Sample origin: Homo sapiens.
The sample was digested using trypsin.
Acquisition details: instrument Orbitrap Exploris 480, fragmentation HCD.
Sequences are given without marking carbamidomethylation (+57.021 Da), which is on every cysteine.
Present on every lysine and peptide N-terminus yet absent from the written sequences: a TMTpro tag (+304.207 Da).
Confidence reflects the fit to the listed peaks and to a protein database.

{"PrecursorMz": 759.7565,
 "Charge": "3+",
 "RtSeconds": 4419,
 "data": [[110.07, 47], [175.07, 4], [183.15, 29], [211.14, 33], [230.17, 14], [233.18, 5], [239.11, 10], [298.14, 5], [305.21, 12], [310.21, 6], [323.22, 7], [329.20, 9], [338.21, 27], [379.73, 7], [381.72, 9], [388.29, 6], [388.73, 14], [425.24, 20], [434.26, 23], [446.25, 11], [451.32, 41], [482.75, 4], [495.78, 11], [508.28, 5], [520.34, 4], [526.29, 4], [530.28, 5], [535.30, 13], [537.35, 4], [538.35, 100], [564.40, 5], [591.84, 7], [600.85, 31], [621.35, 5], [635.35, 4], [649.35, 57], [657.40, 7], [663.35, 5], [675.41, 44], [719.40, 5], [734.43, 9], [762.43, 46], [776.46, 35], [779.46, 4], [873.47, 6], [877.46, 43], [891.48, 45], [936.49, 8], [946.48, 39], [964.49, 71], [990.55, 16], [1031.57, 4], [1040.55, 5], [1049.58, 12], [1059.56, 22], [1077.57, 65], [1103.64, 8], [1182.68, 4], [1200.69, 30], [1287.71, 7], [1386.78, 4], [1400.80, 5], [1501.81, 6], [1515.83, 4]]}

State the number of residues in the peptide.
The peptide is 15 residues long.

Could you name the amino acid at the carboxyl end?
Lysine (K)

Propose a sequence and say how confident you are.
1. ETNLDSLPLVDTHSK - 99%

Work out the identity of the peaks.
538.35	y2
964.49	b6
1077.57	b7
649.35	b3
110.07	imm H
762.43	b4
891.48	y5
675.41	y3
877.46	b5
451.32	y1
946.48	b6-H2O
776.46	y4
211.14	internal LP
600.85	y8^2
1200.69	y8
183.15	internal LP-CO
338.21	y3^2
434.26	b1
1059.56	b7-H2O
425.24	internal PLVD
990.55	y6
388.73	y4^2
535.30	b2
305.21	tag ion
1049.58	a7
446.25	y5^2
495.78	y6^2
239.11	internal TH
329.20	y3-H2O^2
734.43	a4
936.49	a6
1103.64	y7
1287.71	b9
657.40	y9^2
591.84	y8-H2O^2
379.73	y4-H2O^2
310.21	internal PLV
873.47	y5-H2O
1501.81	b11
663.35	internal PLVDTH
621.35	a3
1400.80	y10
520.34	y2-H2O
1182.68	y8-H2O
1515.83	y11
1386.78	b10
526.29	internal PLVDT